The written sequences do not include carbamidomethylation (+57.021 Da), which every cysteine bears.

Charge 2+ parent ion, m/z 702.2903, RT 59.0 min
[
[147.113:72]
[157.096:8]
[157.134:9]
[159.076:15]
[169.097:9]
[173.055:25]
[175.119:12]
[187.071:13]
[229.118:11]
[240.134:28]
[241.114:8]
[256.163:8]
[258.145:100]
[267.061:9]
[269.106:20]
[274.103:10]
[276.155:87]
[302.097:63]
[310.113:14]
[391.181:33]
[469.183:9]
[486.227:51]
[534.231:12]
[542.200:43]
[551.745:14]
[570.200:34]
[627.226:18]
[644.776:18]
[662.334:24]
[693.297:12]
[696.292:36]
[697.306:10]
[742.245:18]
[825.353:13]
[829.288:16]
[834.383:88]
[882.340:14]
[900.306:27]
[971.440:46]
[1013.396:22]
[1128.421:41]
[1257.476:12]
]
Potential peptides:
  DGEMHGDSALDEK, 99%
Modified residues: none; Chemical formula: C55H86N16O25S; Calculated monoisotopic mass: 1402.5671 Da; Share of listed intensity explained: 80%; Cleavages seen: 10 of 12; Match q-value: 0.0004; Neutral mass: 1402.566 Da
Interpreted peaks: [(147.113, "y1"), (276.155, "y2"), (391.181, "y3"), (662.334, "y6"), (834.383, "y8"), (971.440, "y9"), (486.227, "y9^2+"), (551.745, "y10^2+"), (644.776, "y12^2+"), (173.055, "b2"), (302.097, "b3"), (570.200, "b5"), (742.245, "b7"), (900.306, "b9"), (1013.396, "b10"), (1128.421, "b11"), (1257.476, "b12"), (258.145, "y2-H2O"), (274.103, "a3"), (542.200, "a5"), (159.076, "internal SA"), (187.071, "internal GE"), (229.118, "internal LD"), (269.106, "internal MH"), (310.113, "internal HGD")]

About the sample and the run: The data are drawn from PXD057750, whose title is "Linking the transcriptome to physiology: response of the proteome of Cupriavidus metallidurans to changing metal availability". Organism: Cupriavidus metallidurans CH34. Experimental condition: medium: Tris-buffered mineral salt medium with sodium gluconate. The proteins were cleaved with trypsin. Instrument used: Orbitrap Exploris 480. Fragmentation used: HCD.